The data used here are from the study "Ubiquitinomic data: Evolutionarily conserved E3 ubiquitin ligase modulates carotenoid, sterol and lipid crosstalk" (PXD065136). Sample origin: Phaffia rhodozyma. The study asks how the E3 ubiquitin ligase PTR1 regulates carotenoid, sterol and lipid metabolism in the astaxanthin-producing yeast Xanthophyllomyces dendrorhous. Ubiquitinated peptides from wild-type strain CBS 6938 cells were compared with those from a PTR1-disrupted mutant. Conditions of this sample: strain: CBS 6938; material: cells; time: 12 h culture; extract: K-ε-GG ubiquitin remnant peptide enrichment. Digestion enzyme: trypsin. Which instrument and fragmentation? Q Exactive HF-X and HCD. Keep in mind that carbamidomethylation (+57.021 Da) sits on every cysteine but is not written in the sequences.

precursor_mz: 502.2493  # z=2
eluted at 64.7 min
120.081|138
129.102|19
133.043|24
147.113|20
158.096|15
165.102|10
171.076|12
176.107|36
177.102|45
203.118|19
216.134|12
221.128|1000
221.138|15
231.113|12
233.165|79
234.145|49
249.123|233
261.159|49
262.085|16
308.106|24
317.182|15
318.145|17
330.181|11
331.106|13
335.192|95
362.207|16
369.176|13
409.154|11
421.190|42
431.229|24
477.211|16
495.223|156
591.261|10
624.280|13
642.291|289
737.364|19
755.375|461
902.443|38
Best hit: TFLFCTSK, very high
Modified residues: only the fixed ones
Protein match: Ribosome biogenesis protein RLP24 (A0A0F7SHN6)
Protein's organism: Phaffia rhodozyma
Labelled peaks: [(221.128, "a2+"), (755.375, "y6+"), (642.291, "y5+"), (249.123, "b2+"), (495.223, "y4+"), (120.081, "immonium F"), (335.192, "y3+"), (233.165, "FL-CO internal"), (261.159, "FL internal"), (234.145, "y2+"), (421.190, "LFC internal"), (902.443, "y7+"), (308.106, "FC internal"), (133.043, "immonium C(cam)"), (147.113, "y1+"), (129.102, "y1-H2O+"), (737.364, "y6-H2O+"), (362.207, "b3+"), (262.085, "CT internal"), (477.211, "y4-H2O+"), (317.182, "y3-H2O+"), (624.280, "y5-H2O+"), (231.113, "b2-H2O+"), (216.134, "y2-H2O+"), (409.154, "FCT internal")]